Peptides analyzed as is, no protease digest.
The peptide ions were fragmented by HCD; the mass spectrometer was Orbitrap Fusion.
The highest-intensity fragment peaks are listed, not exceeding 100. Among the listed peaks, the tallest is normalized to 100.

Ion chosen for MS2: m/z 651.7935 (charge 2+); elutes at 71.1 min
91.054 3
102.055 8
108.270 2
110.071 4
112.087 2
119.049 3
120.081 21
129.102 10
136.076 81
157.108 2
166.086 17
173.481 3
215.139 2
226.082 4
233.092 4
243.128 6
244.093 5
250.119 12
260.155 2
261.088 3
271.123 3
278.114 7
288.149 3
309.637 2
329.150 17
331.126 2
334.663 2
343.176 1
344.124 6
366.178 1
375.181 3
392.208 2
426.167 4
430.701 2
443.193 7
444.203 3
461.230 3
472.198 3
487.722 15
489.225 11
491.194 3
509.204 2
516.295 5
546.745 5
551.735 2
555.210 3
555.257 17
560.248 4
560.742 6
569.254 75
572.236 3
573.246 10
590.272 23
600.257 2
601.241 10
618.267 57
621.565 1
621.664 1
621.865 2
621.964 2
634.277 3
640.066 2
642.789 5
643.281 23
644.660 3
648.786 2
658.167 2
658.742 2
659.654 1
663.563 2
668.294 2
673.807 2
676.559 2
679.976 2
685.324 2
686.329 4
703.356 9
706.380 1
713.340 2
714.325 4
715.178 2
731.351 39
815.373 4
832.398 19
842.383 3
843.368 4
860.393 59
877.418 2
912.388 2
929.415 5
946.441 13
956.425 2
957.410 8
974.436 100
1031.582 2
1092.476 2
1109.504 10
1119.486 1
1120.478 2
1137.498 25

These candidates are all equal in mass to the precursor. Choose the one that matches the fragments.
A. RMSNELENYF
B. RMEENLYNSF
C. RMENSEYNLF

A, that is, RMSNELENYF. Matched b and y ions stand at 18 for A, 4 for B and 7 for C.

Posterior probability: 0.99
Assigned peaks: 166.086 -> y1 | 329.150 -> y2 | 443.193 -> y3 | 572.236 -> y4 | 685.324 -> y5 | 288.149 -> b2 | 375.181 -> b3 | 489.225 -> b4 | 618.267 -> b5 | 309.637 -> b5 2+ | 731.351 -> b6 | 366.178 -> b6 2+ | 860.393 -> b7 | 430.701 -> b7 2+ | 974.436 -> b8 | 487.722 -> b8 2+ | 1137.498 -> b9 | 569.254 -> b9 2+ | 426.167 -> y3-NH3 | 555.210 -> y4-NH3 | 668.294 -> y5-NH3 | 271.123 -> b2-NH3 | 472.198 -> b4-NH3 | 600.257 -> b5-H2O | 601.241 -> b5-NH3 | 713.340 -> b6-H2O | 714.325 -> b6-NH3 | 842.383 -> b7-H2O | 843.368 -> b7-NH3 | 956.425 -> b8-H2O | 957.410 -> b8-NH3 | 1119.486 -> b9-H2O | 1120.478 -> b9-NH3 | 560.248 -> b9-H2O 2+ | 560.742 -> b9-NH3 2+ | 260.155 -> a2 | 461.230 -> a4 | 590.272 -> a5 | 703.356 -> a6 | 832.398 -> a7 | 946.441 -> a8 | 1109.504 -> a9 | 642.789 -> precursor-H2O 2+ | 643.281 -> precursor-NH3 2+ | 226.082 -> internal-NE-H2O | 244.093 -> internal-NE | 250.119 -> internal-NY-CO | 278.114 -> internal-NY | 331.126 -> internal-SNE | 102.055 -> immonium E | 112.087 -> immonium R-NH3 | 120.081 -> immonium F | 136.076 -> immonium Y